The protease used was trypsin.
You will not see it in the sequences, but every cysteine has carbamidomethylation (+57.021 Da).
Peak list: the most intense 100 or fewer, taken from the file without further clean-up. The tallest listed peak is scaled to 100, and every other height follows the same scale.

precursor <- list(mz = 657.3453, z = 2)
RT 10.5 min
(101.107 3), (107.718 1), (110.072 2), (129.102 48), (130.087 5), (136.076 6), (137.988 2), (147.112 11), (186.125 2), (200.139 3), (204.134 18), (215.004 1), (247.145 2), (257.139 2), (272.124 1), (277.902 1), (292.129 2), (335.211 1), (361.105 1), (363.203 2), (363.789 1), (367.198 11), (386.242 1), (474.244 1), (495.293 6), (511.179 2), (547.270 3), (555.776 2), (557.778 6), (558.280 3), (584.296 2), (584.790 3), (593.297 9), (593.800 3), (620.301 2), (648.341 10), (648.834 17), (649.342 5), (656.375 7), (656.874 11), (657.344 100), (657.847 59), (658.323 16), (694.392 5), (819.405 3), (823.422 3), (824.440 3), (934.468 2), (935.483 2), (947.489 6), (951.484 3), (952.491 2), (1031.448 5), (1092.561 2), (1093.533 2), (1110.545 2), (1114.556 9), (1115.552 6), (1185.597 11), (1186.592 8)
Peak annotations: 657.344 prec^2, 657.847 prec^2 iso1, 129.102 y1-H2O, 204.134 y2, 648.834 prec-NH3^2, 1185.597 y10, 367.198 y3, 147.112 y1, 648.341 prec-H2O^2, 1114.556 y9, 593.297 y10^2, 1186.592 y10 iso1, 947.489 b8, 136.076 Y immonium, 557.778 y9^2, 1115.552 y9 iso1, 495.293 y4, 130.087 y1-NH3, 694.392 y6, 593.800 y10^2 iso1, 819.405 b7, 951.484 y8, 200.139 b2, 823.422 y7, 584.790 y10-NH3^2, 547.270 b9-NH3^2, 101.107 a1, 558.280 y9^2 iso1, 934.468 y8-NH3, 952.491 y8 iso1, 186.125 y2-H2O, 1093.533 b9-NH3, 292.129 int(YQ), 1110.545 b9, 620.301 b5, 584.296 b10^2, 363.203 b3, 1092.561 b9-H2O, 555.776 b9^2, 474.244 b8^2, 335.211 a3
Best candidate: KAYQEAQKYGK, 99%
Elemental formula: C59H92N16O18
Calculated monoisotopic mass: 1312.6776 Da
Precursor mass error: -1.1 ppm
Matched intensity: 86%
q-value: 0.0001